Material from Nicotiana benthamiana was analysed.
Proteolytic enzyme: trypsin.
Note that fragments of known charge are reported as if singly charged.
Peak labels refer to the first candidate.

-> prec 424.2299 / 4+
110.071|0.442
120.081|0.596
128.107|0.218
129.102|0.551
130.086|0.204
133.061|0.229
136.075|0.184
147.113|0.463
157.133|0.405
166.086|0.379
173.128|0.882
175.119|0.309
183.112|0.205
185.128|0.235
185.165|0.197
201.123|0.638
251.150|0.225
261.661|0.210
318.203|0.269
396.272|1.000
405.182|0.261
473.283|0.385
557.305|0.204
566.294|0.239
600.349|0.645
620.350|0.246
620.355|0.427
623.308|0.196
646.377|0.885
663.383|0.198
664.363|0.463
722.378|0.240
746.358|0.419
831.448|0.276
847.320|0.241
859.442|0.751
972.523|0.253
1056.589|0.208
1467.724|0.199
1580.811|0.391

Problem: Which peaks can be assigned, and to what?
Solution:
y1 +K 147.113
y5 623.308
y13 1467.724
y14 +L 1580.811
b7 722.378
b8 +H 859.442
b9 +I 972.523
y1-18 129.102
y1-17 130.086
y3-18 405.182
a8 831.448
H immonium 110.071

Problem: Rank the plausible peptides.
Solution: LLHEATGHIVTVEM[Oxidation]K
Chance of being right: 99%

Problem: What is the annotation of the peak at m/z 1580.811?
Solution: m/z 1580.811: y14, the last 14 residues (LHEATGHIVTVEMK), charge 1+.

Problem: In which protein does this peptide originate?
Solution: Small nuclear ribonucleoprotein Sm D3 (LOC104215804, A0A1U7VCC2, Nicotiana sylvestris), residues 11 to 25; the same sequence is also encoded elsewhere (other genes: 2).